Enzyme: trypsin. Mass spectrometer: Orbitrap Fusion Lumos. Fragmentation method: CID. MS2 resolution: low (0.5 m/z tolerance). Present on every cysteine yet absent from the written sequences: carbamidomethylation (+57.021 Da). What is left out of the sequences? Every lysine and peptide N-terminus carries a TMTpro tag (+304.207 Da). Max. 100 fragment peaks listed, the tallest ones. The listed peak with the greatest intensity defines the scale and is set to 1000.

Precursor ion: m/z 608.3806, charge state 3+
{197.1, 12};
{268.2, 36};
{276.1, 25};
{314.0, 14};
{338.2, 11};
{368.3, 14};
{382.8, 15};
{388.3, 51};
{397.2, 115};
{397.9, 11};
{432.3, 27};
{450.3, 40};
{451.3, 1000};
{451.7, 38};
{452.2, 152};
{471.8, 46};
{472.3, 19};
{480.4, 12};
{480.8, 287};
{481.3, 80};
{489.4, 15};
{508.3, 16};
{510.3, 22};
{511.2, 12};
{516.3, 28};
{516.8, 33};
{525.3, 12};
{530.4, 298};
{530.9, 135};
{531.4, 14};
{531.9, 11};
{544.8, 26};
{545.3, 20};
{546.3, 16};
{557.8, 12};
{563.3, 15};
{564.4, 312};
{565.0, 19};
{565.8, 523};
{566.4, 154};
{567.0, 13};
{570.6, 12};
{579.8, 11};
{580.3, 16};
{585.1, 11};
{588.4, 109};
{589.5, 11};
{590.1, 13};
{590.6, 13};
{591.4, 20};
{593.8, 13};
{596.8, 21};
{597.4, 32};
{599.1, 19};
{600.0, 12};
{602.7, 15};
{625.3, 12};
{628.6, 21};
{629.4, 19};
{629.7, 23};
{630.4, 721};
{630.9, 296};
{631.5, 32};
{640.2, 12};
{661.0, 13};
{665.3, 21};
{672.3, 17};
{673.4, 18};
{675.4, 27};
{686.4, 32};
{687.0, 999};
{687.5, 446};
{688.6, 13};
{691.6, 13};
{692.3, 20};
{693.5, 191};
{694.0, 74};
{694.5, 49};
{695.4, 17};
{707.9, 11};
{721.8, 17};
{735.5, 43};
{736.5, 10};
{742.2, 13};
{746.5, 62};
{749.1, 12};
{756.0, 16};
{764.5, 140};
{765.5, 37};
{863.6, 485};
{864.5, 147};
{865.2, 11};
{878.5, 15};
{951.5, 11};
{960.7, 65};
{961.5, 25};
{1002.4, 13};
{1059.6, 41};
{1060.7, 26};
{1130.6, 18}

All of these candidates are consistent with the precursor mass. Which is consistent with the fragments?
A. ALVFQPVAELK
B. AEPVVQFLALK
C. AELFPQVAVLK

Option: A; peptide: ALVFQPVAELK. b and y ions with a match: 15 for A, 3 for B and 6 for C.

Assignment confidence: confident
Interpreted peaks:
451.3	y1
564.4	y2
693.5	y3
764.5	y4
544.8	y7(2+)
588.4	b3
735.5	b4
1059.6	b7
530.4	b7(2+)
565.8	b8(2+)
630.4	b9(2+)
687.0	b10(2+)
675.4	y3-H2O
746.5	y4-H2O
480.8	y6(2+) or b6(2+)
863.6	y5 or b5
589.5	b3 M+1
736.5	b4 M+1
765.5	y4 M+1
1060.7	b7 M+1